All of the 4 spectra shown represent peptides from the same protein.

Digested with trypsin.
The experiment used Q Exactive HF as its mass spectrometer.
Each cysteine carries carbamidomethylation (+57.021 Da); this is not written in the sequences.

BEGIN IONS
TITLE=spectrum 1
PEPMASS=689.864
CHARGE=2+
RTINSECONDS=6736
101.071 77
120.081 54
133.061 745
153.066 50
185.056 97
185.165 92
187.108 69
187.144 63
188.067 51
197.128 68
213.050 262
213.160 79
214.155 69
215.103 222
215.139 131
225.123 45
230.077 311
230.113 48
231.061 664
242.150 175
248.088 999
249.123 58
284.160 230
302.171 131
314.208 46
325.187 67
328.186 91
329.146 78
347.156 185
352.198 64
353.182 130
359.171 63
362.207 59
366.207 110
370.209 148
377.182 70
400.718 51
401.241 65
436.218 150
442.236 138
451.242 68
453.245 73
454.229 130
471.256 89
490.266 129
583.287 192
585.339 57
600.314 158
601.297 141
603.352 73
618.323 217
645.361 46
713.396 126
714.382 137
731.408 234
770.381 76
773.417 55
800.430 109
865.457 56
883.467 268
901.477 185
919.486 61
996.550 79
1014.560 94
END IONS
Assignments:
mz,ion
133.061,y(1)
248.088,y(2)
347.156,y(3)
242.150,b(2)
370.209,b(3)
471.256,b(4)
618.323,b(5)
731.408,b(6)
919.486,b(8)
230.077,y(2)-H2O
231.061,y(2)-NH3
329.146,y(3)-H2O
225.123,b(2)-NH3
352.198,b(3)-H2O
353.182,b(3)-NH3
453.245,b(4)-H2O
454.229,b(4)-NH3
600.314,b(5)-H2O
601.297,b(5)-NH3
713.396,b(6)-H2O
714.382,b(6)-NH3
800.430,b(7)-H2O
901.477,b(8)-H2O
1014.560,b(9)-H2O
101.071,a(1)
214.155,a(2)
185.165,LV-CO internal
187.108,VD-CO internal
187.144,TL-CO internal
197.128,TL-H2O internal
213.160,LV internal
215.103,VD internal
215.139,TL internal
230.113,QT internal
249.123,TF internal
284.160,LST-H2O internal
302.171,LST internal
314.208,TLV internal
328.186,LVD internal
359.171,QTF-H2O internal
362.207,TFL internal
377.182,QTF internal
401.241,STLV internal
490.266,LQTF internal
120.081,immonium F
Best match: QLQTFLSTLVDN
Confidence in the match: very high

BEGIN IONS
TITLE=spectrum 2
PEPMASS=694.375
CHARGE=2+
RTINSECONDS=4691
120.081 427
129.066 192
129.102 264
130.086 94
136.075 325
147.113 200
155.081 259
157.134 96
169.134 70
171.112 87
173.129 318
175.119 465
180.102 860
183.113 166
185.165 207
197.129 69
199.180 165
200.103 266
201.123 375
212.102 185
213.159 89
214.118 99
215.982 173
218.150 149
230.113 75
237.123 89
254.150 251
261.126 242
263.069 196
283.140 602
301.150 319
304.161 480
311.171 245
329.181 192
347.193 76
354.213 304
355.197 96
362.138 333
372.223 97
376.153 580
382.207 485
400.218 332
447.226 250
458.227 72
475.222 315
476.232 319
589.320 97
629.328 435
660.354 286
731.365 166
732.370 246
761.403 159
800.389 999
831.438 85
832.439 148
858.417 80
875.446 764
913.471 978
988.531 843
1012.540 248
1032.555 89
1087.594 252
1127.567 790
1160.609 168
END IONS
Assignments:
mz,ion
147.113,y(1)
218.150,y(2)
347.193,y(3)
476.232,y(4)
589.320,y(5)
660.354,y(6)
761.403,y(7)
875.446,y(8)
988.531,y(9)
1087.594,y(10)
129.066,b(2)
200.103,b(3)
301.150,b(4)
400.218,b(5)
129.102,y(1)-H2O
130.086,y(1)-NH3
201.123,y(2)-NH3
329.181,y(3)-H2O
458.227,y(4)-H2O
858.417,y(8)-NH3
283.140,b(4)-H2O
382.207,b(5)-H2O
372.223,a(5)
212.102,GAT-H2O internal
230.113,GAT internal
Best match: AGATVINTAIEEAK
Confidence in the match: very high

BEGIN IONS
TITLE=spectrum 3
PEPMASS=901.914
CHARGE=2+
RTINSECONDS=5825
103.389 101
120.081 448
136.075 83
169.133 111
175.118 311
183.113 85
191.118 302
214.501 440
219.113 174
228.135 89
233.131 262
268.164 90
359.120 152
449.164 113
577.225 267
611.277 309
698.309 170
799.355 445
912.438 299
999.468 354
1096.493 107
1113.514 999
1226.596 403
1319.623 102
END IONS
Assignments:
mz,ion
175.118,y(1)
611.277,y(5)
698.309,y(6)
799.355,y(7)
912.438,y(8)
999.468,y(9)
1113.514,y(10)
1226.596,y(11)
219.113,b(2)
449.164,b(4)
577.225,b(5)
1096.493,y(10)-NH3
191.118,a(2)
228.135,IN internal
359.120,DDQ internal
120.081,immonium F
Best match: AFDDQINSLTSSFSDR
Confidence in the match: very high

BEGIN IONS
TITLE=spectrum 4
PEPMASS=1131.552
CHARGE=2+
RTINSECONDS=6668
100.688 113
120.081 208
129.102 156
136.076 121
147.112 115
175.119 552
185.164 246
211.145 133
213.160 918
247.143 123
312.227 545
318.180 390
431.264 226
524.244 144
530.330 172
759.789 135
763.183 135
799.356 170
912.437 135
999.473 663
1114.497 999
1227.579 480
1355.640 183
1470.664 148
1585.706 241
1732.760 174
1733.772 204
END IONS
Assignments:
mz,ion
175.119,y(1)
524.244,y(4)
799.356,y(7)
912.437,y(8)
999.473,y(9)
1114.497,y(10)
1227.579,y(11)
1355.640,y(12)
1470.664,y(13)
1585.706,y(14)
1732.760,y(15)
213.160,b(2)
312.227,b(3)
530.330,b(5)
185.164,a(2)
247.143,VF internal
318.180,VFA internal
431.264,IVFA internal
120.081,immonium F
1733.772,y(15) iso1
Best match: VIVFAFDDQIN[Deamidated]SLTSSFSDR
Confidence in the match: very high

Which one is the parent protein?
Matrilin-3 (MATN3, A0A2B4SV97).

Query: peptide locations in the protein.
QLQTFLSTLVDN (49-60), VIVFAFDDQINSLTSSFSDR (71-90), AFDDQINSLTSSFSDR (75-90), AGATVINTAIEEAK (109-122).

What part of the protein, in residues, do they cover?
Out of 273 residues, 46; that is 17%.